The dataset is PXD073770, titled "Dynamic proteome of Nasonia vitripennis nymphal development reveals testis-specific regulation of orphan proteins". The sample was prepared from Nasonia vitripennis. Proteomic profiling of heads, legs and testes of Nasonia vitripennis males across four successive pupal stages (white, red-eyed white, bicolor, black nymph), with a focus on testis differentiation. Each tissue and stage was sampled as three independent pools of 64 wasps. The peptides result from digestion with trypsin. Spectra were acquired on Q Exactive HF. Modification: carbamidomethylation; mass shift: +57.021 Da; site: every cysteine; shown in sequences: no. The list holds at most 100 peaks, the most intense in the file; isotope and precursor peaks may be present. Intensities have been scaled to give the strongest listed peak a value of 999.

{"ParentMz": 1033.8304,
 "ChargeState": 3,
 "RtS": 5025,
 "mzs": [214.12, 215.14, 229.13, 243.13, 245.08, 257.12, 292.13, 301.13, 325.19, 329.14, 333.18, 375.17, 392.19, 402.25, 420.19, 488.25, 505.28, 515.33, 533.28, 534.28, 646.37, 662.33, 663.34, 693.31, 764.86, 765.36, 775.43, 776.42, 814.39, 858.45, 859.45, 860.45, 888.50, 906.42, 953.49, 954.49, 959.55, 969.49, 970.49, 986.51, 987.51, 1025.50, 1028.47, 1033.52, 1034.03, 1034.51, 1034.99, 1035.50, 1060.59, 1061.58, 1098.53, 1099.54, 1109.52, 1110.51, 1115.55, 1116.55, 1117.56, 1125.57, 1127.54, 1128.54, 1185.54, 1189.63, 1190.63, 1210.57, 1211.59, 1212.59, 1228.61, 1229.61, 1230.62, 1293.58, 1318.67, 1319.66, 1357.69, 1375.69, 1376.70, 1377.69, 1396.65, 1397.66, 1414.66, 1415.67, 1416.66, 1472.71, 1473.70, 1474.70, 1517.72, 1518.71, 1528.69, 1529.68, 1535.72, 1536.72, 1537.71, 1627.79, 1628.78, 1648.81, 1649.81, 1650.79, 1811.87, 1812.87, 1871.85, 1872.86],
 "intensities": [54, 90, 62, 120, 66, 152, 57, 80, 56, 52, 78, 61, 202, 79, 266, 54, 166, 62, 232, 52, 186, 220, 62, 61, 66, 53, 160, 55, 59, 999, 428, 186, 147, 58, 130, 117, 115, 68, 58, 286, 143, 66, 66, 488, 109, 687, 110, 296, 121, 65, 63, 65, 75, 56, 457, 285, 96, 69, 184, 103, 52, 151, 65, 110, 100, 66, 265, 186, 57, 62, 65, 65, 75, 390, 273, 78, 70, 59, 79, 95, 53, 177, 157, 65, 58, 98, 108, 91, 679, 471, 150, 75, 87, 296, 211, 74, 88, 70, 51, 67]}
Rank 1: ELVDGVYHDVTWNVDEIEQPDMLNLR
Match confidence: 99%
Elemental formula: C136H207N35O46S | Theoretical neutral mass: 3098.4655 Da | Mass error: +1.2 ppm | Matched intensity: 38% | Backbone bonds with an ion: 14 of 25 | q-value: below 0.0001 | Observed mass: 3098.469 Da | Stretches of unproven order: E1-L2, V3-D9, T11-W12, P20-D21, N24-R26
Ion assignments: 858.45 = y7, 1115.55 = y9, 859.45 = y7 13C, 986.51 = y8, 1116.55 = y9 13C, 860.45 = y7 13C2, 646.37 = y5, 1127.54 = b10, 1472.71 = y12, 987.51 = y8 13C, 243.13 = b2, 1210.57 = b11-H2O, 1528.69 = b13, 1128.54 = b10 13C, 1211.59 = b11-H2O 13C, 1117.56 = y9 13C2, 1415.67 = b12 13C, 1529.68 = b13 13C, 215.14 = a2, 1628.78 = b14 13C, 402.25 = y3, 1414.66 = b12, 1357.69 = y11, 1627.79 = b14, 1109.52 = b10-H2O, 1396.65 = b12-H2O, 969.49 = y8-NH3, 1872.86 = b16 13C, 764.86 = b13++, 1028.47 = b9, 1212.59 = b11-H2O 13C2, 1099.54 = a10, 1098.53 = y9-NH3, 515.33 = y4, 814.39 = b14++, 1397.66 = b12-H2O 13C, 970.49 = y8-NH3 13C, 765.36 = b13++ 13C, 329.14 = internal-NVD, 1871.85 = b16